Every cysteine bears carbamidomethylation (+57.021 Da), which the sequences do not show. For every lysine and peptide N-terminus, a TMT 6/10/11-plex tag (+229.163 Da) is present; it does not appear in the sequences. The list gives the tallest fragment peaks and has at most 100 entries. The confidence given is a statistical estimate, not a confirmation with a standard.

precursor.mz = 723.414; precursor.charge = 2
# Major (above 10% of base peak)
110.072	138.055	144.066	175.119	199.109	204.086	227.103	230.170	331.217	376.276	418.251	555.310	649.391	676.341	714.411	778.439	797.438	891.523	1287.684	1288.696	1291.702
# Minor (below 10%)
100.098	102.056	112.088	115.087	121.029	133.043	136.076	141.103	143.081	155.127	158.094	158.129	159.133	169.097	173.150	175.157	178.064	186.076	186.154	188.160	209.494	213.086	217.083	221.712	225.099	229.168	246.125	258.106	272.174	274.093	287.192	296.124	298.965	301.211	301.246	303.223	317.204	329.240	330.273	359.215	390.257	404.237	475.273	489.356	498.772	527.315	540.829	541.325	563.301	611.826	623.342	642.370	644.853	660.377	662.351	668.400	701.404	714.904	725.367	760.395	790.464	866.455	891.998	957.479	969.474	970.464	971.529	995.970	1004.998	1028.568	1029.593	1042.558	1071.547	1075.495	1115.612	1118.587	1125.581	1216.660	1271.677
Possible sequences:
1) TSHLECIK	0.99
Modified residues: only the fixed ones; Molecular formula: C57[13C]8H110N14[15N]2O18S; Calculated monoisotopic mass: 1444.8114 Da; Bond coverage: 7 of 7
What each peak is: whole tag = 230.170, y1 = 376.276, imm. H = 110.072, b3 = 555.310, b2 = 418.251, b1 = 331.217, y3 = 649.391, y4 = 778.439, precursor-H2O++ = 714.411, y5 = 891.523, b5 = 797.438, b4 = 668.400, a3 = 527.315, a1 = 303.223, b6 = 957.479, y7 = 1115.612, precursor-NH3++ = 714.904, imm. E = 102.056, imm. C(cam) = 133.043, y6 = 1028.568, a2 = 390.257, y2 = 489.356

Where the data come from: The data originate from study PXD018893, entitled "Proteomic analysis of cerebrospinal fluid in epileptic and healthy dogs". The material is from Canis lupus familiaris. Experimental condition: material: cerebrospinal fluid. Protease for the digest: trypsin. Run on Q Exactive Plus.